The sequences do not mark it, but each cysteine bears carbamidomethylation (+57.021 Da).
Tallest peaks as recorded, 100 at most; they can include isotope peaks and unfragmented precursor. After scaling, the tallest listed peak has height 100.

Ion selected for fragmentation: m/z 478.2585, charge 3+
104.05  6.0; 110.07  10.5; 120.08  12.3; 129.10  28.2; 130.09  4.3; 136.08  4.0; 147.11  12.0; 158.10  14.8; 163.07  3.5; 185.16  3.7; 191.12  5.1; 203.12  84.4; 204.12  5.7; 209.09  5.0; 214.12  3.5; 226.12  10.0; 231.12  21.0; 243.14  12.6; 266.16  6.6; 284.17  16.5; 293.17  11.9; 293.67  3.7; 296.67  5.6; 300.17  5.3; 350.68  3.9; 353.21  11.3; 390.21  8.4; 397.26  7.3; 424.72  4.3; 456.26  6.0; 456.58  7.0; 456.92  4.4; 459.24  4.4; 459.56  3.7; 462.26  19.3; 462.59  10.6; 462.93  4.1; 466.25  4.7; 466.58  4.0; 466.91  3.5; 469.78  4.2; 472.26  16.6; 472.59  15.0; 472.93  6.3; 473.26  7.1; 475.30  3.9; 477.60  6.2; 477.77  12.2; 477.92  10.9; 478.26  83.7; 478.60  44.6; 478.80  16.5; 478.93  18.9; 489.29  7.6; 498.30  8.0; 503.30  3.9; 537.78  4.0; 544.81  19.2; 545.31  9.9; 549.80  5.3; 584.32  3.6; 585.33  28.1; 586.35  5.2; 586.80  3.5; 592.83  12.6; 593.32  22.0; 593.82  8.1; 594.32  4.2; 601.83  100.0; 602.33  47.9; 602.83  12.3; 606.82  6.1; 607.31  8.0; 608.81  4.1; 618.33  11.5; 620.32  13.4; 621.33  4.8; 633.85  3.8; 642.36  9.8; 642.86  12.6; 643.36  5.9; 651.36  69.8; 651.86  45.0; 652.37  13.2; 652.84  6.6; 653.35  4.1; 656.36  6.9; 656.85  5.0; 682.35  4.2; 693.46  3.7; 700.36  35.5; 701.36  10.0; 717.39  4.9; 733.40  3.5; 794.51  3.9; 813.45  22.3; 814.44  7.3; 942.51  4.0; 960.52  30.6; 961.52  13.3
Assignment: MVNKFLDSTLHK (almost certain, 99%)
PTMs: none
Measured neutral mass: 1431.754 Da
Order not fixed by the main ion series: none
Ion assignments:
147.11,y_1
284.17,y_2
397.26,y_3
498.30,y_4
585.33,y_5
293.17,y_5^2
700.36,y_6
350.68,y_6^2
813.45,y_7
960.52,y_8
544.81,y_9^2
601.83,y_10^2
651.36,y_11^2
231.12,b_2
620.32,b_5
733.40,b_6
424.72,b_7^2
129.10,y_1-H2O
130.09,y_1-NH3
266.16,y_2-H2O
682.35,y_6-H2O
942.51,y_8-H2O
592.83,y_10-H2O^2
593.32,y_10-NH3^2
642.36,y_11-H2O^2
642.86,y_11-NH3^2
459.24,b_8-H2O^2
203.12,a_2
472.26,parent-H2O^3
478.26,parent^3
214.12,internal-VN
243.14,internal-NK
390.21,internal-NKF
503.30,internal-NKFL
104.05,M immonium
110.07,H immonium
120.08,F immonium
204.12,a_2+i
293.67,y_5^2+i
472.59,parent-H2O^3+i
472.93,parent-H2O^3+2i
473.26,parent-H2O^3+3i
478.60,parent^3+i
478.93,parent^3+2i
545.31,y_9^2+i
593.82,y_10-NH3^2+i
594.32,y_10-NH3^2+2i
602.33,y_10^2+i
602.83,y_10^2+2i
621.33,b_5+i
643.36,y_11-NH3^2+i
651.86,y_11^2+i
652.37,y_11^2+2i
814.44,y_7+i
961.52,y_8+i

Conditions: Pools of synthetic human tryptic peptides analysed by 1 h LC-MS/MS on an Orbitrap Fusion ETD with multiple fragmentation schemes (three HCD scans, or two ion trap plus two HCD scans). Conditions of this sample: run type: standard. Spectra were acquired by HCD fragmentation. The peptides are synthetic standards.